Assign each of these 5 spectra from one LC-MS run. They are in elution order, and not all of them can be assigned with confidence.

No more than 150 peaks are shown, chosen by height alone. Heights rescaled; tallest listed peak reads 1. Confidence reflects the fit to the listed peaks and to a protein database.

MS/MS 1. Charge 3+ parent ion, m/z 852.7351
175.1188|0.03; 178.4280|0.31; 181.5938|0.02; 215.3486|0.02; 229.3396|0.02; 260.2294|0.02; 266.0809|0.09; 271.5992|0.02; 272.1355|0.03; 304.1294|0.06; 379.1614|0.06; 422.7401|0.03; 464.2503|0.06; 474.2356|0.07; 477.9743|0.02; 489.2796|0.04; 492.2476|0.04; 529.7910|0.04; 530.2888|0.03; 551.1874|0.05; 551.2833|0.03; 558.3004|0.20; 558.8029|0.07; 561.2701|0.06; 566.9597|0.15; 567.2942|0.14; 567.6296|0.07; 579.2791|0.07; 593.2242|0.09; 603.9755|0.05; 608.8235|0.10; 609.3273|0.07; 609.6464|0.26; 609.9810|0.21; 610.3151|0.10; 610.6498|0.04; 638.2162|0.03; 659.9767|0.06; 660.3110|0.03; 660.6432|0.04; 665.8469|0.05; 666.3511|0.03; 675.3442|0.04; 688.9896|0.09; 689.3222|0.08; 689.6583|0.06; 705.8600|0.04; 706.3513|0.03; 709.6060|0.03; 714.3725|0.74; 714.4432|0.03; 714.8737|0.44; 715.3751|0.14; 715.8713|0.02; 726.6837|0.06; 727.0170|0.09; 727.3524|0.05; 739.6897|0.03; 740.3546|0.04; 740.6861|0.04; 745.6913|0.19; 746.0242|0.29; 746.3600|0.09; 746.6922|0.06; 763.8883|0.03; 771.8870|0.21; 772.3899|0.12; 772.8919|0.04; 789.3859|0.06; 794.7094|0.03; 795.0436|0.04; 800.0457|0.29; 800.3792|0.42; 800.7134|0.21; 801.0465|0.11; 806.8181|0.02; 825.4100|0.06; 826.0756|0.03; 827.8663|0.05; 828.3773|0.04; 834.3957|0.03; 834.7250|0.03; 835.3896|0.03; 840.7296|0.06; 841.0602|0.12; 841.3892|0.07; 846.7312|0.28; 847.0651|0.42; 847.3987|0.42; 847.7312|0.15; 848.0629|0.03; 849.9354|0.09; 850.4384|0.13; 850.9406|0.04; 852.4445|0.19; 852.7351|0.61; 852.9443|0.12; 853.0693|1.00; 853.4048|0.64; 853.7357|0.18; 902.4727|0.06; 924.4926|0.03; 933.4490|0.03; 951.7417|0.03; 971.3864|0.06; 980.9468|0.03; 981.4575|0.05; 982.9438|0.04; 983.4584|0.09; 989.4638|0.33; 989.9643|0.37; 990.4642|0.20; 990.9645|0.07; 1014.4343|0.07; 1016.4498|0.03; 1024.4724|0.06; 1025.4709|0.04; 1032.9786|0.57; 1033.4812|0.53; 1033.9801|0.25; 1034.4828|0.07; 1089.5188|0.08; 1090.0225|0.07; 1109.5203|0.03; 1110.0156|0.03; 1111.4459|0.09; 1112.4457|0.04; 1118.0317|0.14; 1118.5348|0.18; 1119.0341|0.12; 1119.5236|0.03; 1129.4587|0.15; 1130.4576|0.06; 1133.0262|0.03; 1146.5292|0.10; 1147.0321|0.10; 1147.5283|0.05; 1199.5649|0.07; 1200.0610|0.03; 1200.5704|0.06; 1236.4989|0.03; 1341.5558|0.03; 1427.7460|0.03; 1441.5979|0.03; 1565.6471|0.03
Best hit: GTYGLSC(triox)QRDPNTGRLNGESNLR
Estimated confidence: high
Protein match: Apolipoprotein B-100 (APOB, P04114)
Order not shown by the fragments: G1-T2, C7-Q8, G18-E19, S20-L22
Ion assignments:
| m/z | ion |
|---|---|
| 175.1188 | y1 |
| 489.2796 | y4 |
| 675.3442 | y6 |
| 789.3859 | y7 |
| 902.4727 | y8 |
| 529.7910 | y9++ |
| 558.3004 | y10++ |
| 608.8235 | y11++ |
| 665.8469 | y12++ |
| 1427.7460 | y13 |
| 714.3725 | y13++ |
| 771.8870 | y14++ |
| 849.9354 | y15++ |
| 989.4638 | y17++ |
| 1032.9786 | y18++ |
| 1089.5188 | y19++ |
| 1118.0317 | y20++ |
| 745.6913 | y20+++ |
| 1199.5649 | y21++ |
| 800.0457 | y21+++ |
| 379.1614 | b4 |
| 492.2476 | b5 |
| 579.2791 | b6 |
| 1014.4343 | b9 |
| 1129.4587 | b10 |
| 1441.5979 | b13 |
| 827.8663 | b15++ |
| 705.8600 | y13-NH3++ |
| 980.9468 | y17-NH3++ |
| 1024.4724 | y18-NH3++ |
| 1109.5203 | y20-NH3++ |
| 304.1294 | b3-H2O |
| 474.2356 | b5-H2O |
| 561.2701 | b6-H2O |
| 1111.4459 | b10-H2O |
| 464.2503 | a5 |
| 551.2833 | a6 |
| 846.7312 | prec-H2O+++ |
| 852.7351 | prec+++ |
| 272.1355 | int. RD |
| 551.1874 | int. C(triox)QRD |
| 530.2888 | y9++ 13C |
| 558.8029 | y10++ 13C |
| 609.3273 | y11++ 13C |
| 666.3511 | y12++ 13C |
| 714.8737 | y13++ 13C |
| 715.3751 | y13++ 13C2 |
| 715.8713 | y13++ 13C3 |
| 746.0242 | y20+++ 13C |
| 746.3600 | y20+++ 13C2 |
| 746.6922 | y20+++ 13C3 |
| 772.3899 | y14++ 13C |
| 772.8919 | y14++ 13C2 |
| 800.3792 | y21+++ 13C |
| 800.7134 | y21+++ 13C2 |
| 801.0465 | y21+++ 13C3 |
| 847.0651 | prec-H2O+++ 13C |
| 847.3987 | prec-H2O+++ 13C2 |
| 847.7312 | prec-H2O+++ 13C3 |
| 850.4384 | y15++ 13C |
| 850.9406 | y15++ 13C2 |
| 853.0693 | prec+++ 13C |
| 853.4048 | prec+++ 13C2 |
| 853.7357 | prec+++ 13C3 |
| 989.9643 | y17++ 13C |
| 990.4642 | y17++ 13C2 |
| 990.9645 | y17++ 13C3 |
| 1033.4812 | y18++ 13C |
| 1033.9801 | y18++ 13C2 |
| 1034.4828 | y18++ 13C3 |
| 1090.0225 | y19++ 13C |
| 1110.0156 | y20-NH3++ 13C |
| 1112.4457 | b10-H2O 13C |
| 1118.5348 | y20++ 13C |
| 1119.0341 | y20++ 13C2 |
| 1130.4576 | b10 13C |
| 1200.0610 | y21++ 13C |
| 1200.5704 | y21++ 13C2 |

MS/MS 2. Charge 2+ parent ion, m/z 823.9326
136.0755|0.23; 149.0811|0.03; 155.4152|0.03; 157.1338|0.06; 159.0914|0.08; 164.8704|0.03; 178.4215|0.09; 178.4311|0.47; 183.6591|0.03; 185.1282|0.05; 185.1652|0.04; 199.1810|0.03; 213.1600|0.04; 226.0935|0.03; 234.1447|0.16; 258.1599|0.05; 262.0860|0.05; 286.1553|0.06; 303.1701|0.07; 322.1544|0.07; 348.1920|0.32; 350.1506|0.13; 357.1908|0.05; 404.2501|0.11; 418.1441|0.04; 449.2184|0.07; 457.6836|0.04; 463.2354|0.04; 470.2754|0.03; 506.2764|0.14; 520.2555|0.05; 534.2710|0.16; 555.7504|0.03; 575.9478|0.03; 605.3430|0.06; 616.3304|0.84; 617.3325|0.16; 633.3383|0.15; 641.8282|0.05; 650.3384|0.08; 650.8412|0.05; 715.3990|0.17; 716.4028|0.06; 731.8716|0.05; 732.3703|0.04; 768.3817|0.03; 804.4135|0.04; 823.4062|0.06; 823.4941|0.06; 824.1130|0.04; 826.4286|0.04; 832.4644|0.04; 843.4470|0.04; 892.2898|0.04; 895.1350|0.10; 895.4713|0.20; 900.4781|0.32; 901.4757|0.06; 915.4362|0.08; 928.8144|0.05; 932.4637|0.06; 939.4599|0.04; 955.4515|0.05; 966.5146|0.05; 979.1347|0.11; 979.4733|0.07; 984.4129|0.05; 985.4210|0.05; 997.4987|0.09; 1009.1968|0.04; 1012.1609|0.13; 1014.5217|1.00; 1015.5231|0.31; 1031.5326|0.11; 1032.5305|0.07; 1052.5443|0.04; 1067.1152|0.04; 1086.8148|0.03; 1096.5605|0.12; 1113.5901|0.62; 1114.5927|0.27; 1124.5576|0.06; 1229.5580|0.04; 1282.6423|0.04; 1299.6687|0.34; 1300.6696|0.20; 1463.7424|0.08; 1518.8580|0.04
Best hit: no confident match

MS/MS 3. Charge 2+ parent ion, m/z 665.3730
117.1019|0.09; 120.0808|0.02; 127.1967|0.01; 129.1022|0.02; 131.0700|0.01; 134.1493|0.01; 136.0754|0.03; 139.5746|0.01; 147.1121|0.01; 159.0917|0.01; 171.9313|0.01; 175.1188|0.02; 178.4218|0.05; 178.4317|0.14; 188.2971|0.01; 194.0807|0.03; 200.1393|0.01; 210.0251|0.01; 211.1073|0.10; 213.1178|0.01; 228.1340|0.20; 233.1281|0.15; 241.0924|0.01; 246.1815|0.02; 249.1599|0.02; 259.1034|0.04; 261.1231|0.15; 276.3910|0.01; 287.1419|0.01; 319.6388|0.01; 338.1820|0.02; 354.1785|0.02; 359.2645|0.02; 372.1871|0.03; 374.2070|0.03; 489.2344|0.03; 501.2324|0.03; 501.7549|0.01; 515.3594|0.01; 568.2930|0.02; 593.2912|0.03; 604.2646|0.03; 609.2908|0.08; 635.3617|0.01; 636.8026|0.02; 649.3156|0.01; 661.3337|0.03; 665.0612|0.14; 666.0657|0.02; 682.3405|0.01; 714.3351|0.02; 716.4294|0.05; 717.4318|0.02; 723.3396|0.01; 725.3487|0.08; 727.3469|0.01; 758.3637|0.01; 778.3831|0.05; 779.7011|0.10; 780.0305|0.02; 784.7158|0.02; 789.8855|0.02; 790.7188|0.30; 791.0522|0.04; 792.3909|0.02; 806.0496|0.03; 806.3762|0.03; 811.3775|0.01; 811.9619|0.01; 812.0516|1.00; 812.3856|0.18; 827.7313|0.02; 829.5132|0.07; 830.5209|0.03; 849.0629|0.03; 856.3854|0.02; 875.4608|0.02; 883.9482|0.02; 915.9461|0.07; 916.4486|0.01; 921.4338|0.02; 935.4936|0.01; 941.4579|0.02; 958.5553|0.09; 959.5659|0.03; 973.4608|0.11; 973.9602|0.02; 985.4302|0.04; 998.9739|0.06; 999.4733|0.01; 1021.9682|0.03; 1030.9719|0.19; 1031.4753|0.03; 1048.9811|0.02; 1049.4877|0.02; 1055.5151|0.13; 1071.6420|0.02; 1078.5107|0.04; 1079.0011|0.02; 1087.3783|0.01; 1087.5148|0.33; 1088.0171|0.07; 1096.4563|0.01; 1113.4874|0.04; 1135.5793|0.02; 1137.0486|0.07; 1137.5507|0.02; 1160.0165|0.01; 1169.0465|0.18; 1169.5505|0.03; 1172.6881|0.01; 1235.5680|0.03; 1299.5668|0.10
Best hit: (carb)-NTLELSNGVIVK
Estimated confidence: low
Ion assignments:
| m/z | ion |
|---|---|
| 147.1121 | y1 |
| 246.1815 | y2 |
| 359.2645 | y3 |
| 515.3594 | y5 |
| 716.4294 | y7 |
| 829.5132 | y8 |
| 958.5553 | y9 |
| 1071.6420 | y10 |
| 1172.6881 | y11 |
| 259.1034 | b2 |
| 372.1871 | b3 |
| 501.2324 | b4 |
| 129.1022 | y1-H2O |
| 241.0924 | b2-H2O |
| 354.1785 | b3-H2O |
| 717.4318 | y7 13C |
| 830.5209 | y8 13C |
| 959.5659 | y9 13C |

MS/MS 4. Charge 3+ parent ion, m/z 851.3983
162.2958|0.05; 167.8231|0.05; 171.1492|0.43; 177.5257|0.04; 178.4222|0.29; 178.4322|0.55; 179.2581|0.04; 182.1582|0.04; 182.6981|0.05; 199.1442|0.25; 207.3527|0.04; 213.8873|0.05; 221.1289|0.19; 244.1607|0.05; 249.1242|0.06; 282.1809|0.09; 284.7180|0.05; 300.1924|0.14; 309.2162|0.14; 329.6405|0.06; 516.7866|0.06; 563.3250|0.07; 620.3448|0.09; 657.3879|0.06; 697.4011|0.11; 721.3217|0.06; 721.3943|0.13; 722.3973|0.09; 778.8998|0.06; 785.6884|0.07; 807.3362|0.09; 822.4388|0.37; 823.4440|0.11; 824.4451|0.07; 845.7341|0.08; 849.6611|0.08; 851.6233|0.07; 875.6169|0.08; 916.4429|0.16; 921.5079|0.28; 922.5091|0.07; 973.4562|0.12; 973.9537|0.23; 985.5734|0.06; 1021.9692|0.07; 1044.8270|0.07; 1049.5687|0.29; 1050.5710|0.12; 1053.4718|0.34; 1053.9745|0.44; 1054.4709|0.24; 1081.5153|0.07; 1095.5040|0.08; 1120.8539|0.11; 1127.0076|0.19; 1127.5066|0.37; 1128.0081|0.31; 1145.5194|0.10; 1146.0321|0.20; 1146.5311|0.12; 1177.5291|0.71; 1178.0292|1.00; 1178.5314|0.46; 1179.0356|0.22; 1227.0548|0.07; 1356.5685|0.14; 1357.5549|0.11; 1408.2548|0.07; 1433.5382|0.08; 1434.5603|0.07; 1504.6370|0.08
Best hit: VVTFC(cam)DYAYNTFQVTTGGM(ox)VLK + a sodium ion in place of a proton (+21.982 Da) (site open)
Estimated confidence: high
Protein match: Complement C1q subcomponent subunit B (C1QB, P02746)
Ion assignments:
| m/z | ion |
|---|---|
| 563.3250 | y5 |
| 620.3448 | y6 |
| 721.3943 | y7 |
| 822.4388 | y8 |
| 921.5079 | y9 |
| 1049.5687 | y10 |
| 973.4562 | y17++ |
| 1053.4718 | y18++ |
| 1127.0076 | y19++ |
| 1177.5291 | y20++ |
| 1227.0548 | y21++ |
| 199.1442 | b2 |
| 300.1924 | b3 |
| 1356.5685 | b11 |
| 985.5734 | y10-CH4SO |
| 778.8998 | y14-H2O++ |
| 282.1809 | b3-H2O |
| 171.1492 | a2 |
| 845.7341 | prec-NH3+++ |
| 221.1289 | int. TF-CO |
| 249.1242 | int. TF |
| 722.3973 | y7 13C |
| 823.4440 | y8 13C |
| 824.4451 | y8 13C2 |
| 922.5091 | y9 13C |
| 973.9537 | y17++ 13C |
| 1050.5710 | y10 13C |
| 1053.9745 | y18++ 13C |
| 1054.4709 | y18++ 13C2 |
| 1127.5066 | y19++ 13C |
| 1128.0081 | y19++ 13C2 |
| 1178.0292 | y20++ 13C |
| 1178.5314 | y20++ 13C2 |
| 1179.0356 | y20++ 13C3 |

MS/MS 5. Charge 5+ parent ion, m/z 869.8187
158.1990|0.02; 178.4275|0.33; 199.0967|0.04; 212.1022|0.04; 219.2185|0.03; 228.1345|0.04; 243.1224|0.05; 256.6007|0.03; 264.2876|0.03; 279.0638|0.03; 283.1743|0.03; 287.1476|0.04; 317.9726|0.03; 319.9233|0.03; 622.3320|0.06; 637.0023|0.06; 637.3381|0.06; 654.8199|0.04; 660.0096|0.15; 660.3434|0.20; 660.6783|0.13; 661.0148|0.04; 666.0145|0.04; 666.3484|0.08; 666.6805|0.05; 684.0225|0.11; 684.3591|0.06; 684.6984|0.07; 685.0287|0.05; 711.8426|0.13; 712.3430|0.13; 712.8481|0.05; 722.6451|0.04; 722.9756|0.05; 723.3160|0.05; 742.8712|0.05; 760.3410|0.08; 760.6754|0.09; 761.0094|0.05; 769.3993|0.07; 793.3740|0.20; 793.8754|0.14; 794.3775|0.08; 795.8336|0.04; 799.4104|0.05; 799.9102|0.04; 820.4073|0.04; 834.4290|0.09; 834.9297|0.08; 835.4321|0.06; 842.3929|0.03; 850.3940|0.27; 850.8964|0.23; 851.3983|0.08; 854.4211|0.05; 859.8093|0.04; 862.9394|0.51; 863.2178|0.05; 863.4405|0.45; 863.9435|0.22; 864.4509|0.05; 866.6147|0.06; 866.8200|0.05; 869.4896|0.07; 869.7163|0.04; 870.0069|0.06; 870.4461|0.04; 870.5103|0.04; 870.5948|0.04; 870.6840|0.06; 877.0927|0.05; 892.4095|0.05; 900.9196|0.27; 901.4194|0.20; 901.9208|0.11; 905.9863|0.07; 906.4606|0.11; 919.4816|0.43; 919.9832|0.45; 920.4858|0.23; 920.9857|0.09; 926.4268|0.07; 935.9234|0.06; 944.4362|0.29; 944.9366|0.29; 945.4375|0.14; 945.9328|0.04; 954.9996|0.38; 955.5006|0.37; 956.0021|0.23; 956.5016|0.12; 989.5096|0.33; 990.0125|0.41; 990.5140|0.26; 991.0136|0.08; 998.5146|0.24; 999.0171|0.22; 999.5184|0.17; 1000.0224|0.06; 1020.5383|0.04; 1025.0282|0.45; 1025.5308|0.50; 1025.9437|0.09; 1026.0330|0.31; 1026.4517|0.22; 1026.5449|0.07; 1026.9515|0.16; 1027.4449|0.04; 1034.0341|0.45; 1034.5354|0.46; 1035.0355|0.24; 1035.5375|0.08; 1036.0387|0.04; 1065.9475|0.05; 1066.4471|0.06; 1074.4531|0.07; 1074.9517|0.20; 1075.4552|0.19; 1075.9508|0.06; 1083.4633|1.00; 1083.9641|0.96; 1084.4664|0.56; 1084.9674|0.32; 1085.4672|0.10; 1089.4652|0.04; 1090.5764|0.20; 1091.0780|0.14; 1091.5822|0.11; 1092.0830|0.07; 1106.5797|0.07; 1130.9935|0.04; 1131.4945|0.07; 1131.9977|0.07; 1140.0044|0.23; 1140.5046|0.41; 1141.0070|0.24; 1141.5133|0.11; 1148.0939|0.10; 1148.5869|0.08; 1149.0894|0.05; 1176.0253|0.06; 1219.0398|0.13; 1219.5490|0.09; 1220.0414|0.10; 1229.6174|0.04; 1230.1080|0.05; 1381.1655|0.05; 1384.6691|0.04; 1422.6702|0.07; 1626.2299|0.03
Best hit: VQGVEFSHRLNTDIAGLASAIDM(diox)STNYNSDSLHFSNVFR
Estimated confidence: high
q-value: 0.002
Protein match: Apolipoprotein B-100 (APOB, P04114)
Order not shown by the fragments: V1-Q2, G3-A15, S29-D30, S31-L32, S35-R39
Ion assignments:
| m/z | ion |
|---|---|
| 622.3320 | y5 |
| 769.3993 | y6 |
| 906.4606 | y7 |
| 1106.5797 | y9 |
| 654.8199 | y11++ |
| 1422.6702 | y12 |
| 711.8426 | y12++ |
| 793.3740 | y13++ |
| 850.3940 | y14++ |
| 900.9196 | y15++ |
| 944.4362 | y16++ |
| 1025.9437 | y17++ |
| 1083.4633 | y18++ |
| 722.6451 | y18+++ |
| 1140.0044 | y19++ |
| 760.3410 | y19+++ |
| 1219.0398 | y21++ |
| 228.1345 | b2 |
| 834.4290 | b15++ |
| 862.9394 | b16++ |
| 919.4816 | b17++ |
| 954.9996 | b18++ |
| 637.0023 | b18+++ |
| 998.5146 | b19++ |
| 666.0145 | b19+++ |
| 1034.0341 | b20++ |
| 1090.5764 | b21++ |
| 1148.0939 | b22++ |
| 892.4095 | y15-NH3++ |
| 935.9234 | y16-NH3++ |
| 1074.4531 | y18-H2O++ |
| 1074.9517 | y18-NH3++ |
| 1130.9935 | y19-H2O++ |
| 1131.4945 | y19-NH3++ |
| 854.4211 | b16-NH3++ |
| 989.5096 | b19-H2O++ |
| 1025.0282 | b20-H2O++ |
| 279.0638 | int. DM(diox) |
| 637.3381 | b18+++ 13C |
| 712.3430 | y12++ 13C |
| 712.8481 | y12++ 13C2 |
| 722.9756 | y18+++ 13C |
| 723.3160 | y18+++ 13C2 |
| 760.6754 | y19+++ 13C |
| 761.0094 | y19+++ 13C2 |
| 793.8754 | y13++ 13C |
| 794.3775 | y13++ 13C2 |
| 834.9297 | b15++ 13C |
| 835.4321 | b15++ 13C2 |
| 850.8964 | y14++ 13C |
| 851.3983 | y14++ 13C2 |
| 863.4405 | b16++ 13C |
| 863.9435 | b16++ 13C2 |
| 864.4509 | b16++ 13C3 |
| 901.4194 | y15++ 13C |
| 901.9208 | y15++ 13C2 |
| 919.9832 | b17++ 13C |
| 920.4858 | b17++ 13C2 |
| 920.9857 | b17++ 13C3 |
| 944.9366 | y16++ 13C |
| 945.4375 | y16++ 13C2 |
| 945.9328 | y16++ 13C3 |
| 955.5006 | b18++ 13C |
| 956.0021 | b18++ 13C2 |
| 956.5016 | b18++ 13C3 |
| 990.0125 | b19-H2O++ 13C |
| 990.5140 | b19-H2O++ 13C2 |
| 991.0136 | b19-H2O++ 13C3 |
| 999.0171 | b19++ 13C |
| 999.5184 | b19++ 13C2 |
| 1000.0224 | b19++ 13C3 |
| 1025.5308 | b20-H2O++ 13C |
| 1026.0330 | b20-H2O++ 13C2 |
| 1026.4517 | y17++ 13C |
| 1026.9515 | y17++ 13C2 |
| 1027.4449 | y17++ 13C3 |
| 1034.5354 | b20++ 13C |
| 1035.0355 | b20++ 13C2 |
| 1035.5375 | b20++ 13C3 |
| 1075.4552 | y18-NH3++ 13C |
| 1075.9508 | y18-NH3++ 13C2 |
| 1083.9641 | y18++ 13C |
| 1084.4664 | y18++ 13C2 |
| 1084.9674 | y18++ 13C3 |
| 1091.0780 | b21++ 13C |
| 1091.5822 | b21++ 13C2 |
| 1092.0830 | b21++ 13C3 |
| 1131.9977 | y19-NH3++ 13C |
| 1140.5046 | y19++ 13C |
| 1141.0070 | y19++ 13C2 |
| 1141.5133 | y19++ 13C3 |
| 1148.5869 | b22++ 13C |
| 1149.0894 | b22++ 13C2 |
| 1219.5490 | y21++ 13C |
| 1220.0414 | y21++ 13C2 |

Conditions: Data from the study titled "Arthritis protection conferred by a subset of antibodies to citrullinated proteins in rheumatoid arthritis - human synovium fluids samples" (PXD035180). Sampled organism(s): Homo sapiens. The digesting enzyme was trypsin. MS2 spectra: HCD, acquired on Orbitrap Fusion Lumos.